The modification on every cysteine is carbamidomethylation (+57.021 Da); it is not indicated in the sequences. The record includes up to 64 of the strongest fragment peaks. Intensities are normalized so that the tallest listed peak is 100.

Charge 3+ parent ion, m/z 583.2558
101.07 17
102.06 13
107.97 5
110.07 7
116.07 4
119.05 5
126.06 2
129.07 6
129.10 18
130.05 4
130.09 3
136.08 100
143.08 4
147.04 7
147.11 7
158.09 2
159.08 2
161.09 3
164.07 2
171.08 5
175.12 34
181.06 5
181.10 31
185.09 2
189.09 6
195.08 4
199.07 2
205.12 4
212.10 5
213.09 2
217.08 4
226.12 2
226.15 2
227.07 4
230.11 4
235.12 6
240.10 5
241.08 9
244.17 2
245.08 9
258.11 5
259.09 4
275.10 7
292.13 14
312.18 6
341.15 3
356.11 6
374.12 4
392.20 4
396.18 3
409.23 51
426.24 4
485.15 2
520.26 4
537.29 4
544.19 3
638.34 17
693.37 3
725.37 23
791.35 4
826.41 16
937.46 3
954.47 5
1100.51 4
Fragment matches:
y1 175.12
y2 312.18
y3 409.23
y3(2+) 205.12
y4 537.29
y5 638.34
y6 725.37
y7 826.41
y8 954.47
b2 292.13
y1-NH3 158.09
y3-NH3 392.20
y4-NH3 520.26
y8-NH3 937.46
b2-NH3 275.10
int. TS-CO 161.09
int. TS-H2O 171.08
int. TS 189.09
int. QT-H2O 212.10
int. ED-CO 217.08
int. QP 226.12
int. ED-H2O 227.07
int. QT 230.11
int. PH 235.12
int. QE-H2O 240.10
int. EE-H2O 241.08
int. ED 245.08
int. QE 258.11
int. EE 259.09
int. EDE-H2O 356.11
int. EDE 374.12
Imm-Q 101.07
Imm-E 102.06
Imm-H 110.07
Imm-Y 136.08
Likeliest peptide: YQEDEEQTSTQPHR (high)
Mods: none
Formula: C71H106N22O30
Matched intensity: 74%
Cleavages seen: 9 of 13
Source protein: Zinc finger CCCH domain-containing protein 6 (ZC3H6, P61129)
Location: 676-689
Neutral mass: 1746.746 Da
Order taken from the database: Y1-Q2, E3-E6

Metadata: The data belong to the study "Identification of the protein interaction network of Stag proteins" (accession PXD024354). Sample organism: Homo sapiens. Sample conditions: strain: HCT116 RAD21-mAID-mClover OsTIR1; material: chromatin-bound protein immunoprecipitate. Digest: trypsin. The mass spectrometer used for acquisition was Q Exactive. These are deconvoluted peaks, so an ion of higher charge, the precursor included, can appear at its 1+ m/z.